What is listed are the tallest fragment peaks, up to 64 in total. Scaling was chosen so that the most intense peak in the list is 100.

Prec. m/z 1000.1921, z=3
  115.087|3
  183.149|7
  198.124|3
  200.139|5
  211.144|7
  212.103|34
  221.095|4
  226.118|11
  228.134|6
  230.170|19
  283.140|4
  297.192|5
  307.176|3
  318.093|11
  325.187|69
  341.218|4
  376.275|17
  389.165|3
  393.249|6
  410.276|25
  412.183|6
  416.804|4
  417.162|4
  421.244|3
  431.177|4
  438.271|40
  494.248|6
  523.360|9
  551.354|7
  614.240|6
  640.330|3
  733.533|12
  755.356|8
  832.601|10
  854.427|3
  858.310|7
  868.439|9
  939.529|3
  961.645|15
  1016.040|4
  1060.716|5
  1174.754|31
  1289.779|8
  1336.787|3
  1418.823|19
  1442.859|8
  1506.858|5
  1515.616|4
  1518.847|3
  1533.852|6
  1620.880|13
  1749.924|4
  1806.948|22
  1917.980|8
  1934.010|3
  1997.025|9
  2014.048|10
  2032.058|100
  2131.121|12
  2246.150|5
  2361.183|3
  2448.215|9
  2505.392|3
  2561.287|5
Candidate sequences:
* IPNLISDDVPQGESDEDNVEVK(tmt)K(tmt) (99%)
Error: -0.1 ppm; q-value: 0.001; Protein match: Serine--tRNA ligase (serS, P61083); Residues: 104-126; Stretches of unproven order: I1-P2, P10-Q11
Assignments: 183.15 a2; 198.12 int PQ-28; 200.14 int NL-28; 211.14 b2; 212.10 int PN; 226.12 int PQ; 228.13 int NL; 230.17 whole tag; 283.14 int PQG; 297.19 a3; 307.18 b3-18; 318.09 int SDD; 325.19 b3; 341.22 int NLI; 376.28 y1; 410.28 a4; 412.18 int PQGE; 416.80 y3(2+); 417.16 int SDDV; 421.24 b4-17; 431.18 int ISDD; 438.27 b4; 523.36 a5; 551.35 b5; 614.24 int PQGESD; 640.33 int PNLISD; 733.53 y2; 832.60 y3; 868.44 b8; 961.65 y4; 1060.72 y5; 1174.75 y6; 1289.78 y7; 1418.82 y8; 1533.85 y9; 1620.88 y10; 1749.92 y11; 1806.95 y12; 1917.98 y13-17; 2014.05 y14-18; 2032.06 y14; 2131.12 y15; 2246.15 y16; 2361.18 y17; 2448.22 y18; 2561.29 y19

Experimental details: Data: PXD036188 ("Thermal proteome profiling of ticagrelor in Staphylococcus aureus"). Origin (species): Staphylococcus aureus. Two-dimensional thermal proteome profiling (temperature and ticagrelor concentration) was used to find proteins whose stability or abundance changes when Staphylococcus aureus lysate or live cells are exposed to the antiplatelet drug ticagrelor. This was part of a study of drug combinations in Gram-positive bacteria, where ticagrelor synergised with cationic antibiotics. Sample details: tmt mix: ticagrelor doses and temperatures (2D thermal proteome profiling). Proteolysis was carried out with trypsin. Instrument used: Q Exactive.